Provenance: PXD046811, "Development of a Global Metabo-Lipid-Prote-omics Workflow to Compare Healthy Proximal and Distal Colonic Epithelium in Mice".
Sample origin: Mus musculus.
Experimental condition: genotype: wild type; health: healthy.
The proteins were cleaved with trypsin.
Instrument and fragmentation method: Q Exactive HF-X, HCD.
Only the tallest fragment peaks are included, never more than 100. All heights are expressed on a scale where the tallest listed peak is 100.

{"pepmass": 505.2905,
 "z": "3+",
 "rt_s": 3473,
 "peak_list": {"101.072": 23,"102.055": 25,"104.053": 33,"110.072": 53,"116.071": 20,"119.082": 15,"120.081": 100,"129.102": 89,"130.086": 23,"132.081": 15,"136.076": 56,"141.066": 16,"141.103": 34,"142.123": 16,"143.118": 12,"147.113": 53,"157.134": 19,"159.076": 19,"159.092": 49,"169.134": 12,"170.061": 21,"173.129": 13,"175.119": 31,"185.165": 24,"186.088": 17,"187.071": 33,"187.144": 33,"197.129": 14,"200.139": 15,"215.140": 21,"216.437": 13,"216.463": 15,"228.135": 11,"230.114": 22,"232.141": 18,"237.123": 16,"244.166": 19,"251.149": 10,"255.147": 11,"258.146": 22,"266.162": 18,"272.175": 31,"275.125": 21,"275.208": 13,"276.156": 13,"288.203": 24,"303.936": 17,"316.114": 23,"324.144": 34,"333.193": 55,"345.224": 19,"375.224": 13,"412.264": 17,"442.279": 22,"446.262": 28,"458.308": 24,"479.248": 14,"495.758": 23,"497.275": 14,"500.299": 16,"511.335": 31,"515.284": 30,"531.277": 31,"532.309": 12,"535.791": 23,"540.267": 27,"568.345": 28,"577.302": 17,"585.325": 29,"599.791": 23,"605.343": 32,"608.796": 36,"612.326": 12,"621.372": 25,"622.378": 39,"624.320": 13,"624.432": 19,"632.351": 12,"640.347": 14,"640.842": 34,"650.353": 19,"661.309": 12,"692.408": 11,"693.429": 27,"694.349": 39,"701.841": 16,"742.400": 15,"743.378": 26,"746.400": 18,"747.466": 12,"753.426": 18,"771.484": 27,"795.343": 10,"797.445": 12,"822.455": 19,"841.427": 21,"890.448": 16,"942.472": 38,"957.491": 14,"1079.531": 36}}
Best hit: DGTKIPMFIVHKK
Confidence in the match: 99%
Other candidates: n/a
Chemical formula: C70H116N18O17S
Calculated mass: 1512.8487 Da
Precursor error: +0.7 ppm
Protein: Prolyl endopeptidase (Prep, Q9QUR6)
Protein's organism: Mus musculus
Neutral mass: 1512.850 Da
Residues the ladder does not order: D1-I5
Matched peaks: Imm-M (104.053), Imm-H (110.072), Imm-F (120.081), y1-18 (129.102), y1-17 (130.086), y1 (147.113), b5^2 (258.146), y2 (275.208), y3 (412.264), b5-18 (497.275), y8^2 (500.299), y4 (511.335), b5 (515.284), b6 (612.326), b7 (743.378), y6 (771.484), b8 (890.448)
Probable co-eluting peptide: ADEAYLIGR, 2+, precursor 504.26. Ions: y1 (175.119), b2 (187.071), y2 (232.141), b3 (316.114), y3 (345.224), y4 (458.308), y5 (621.372), y6 (692.408)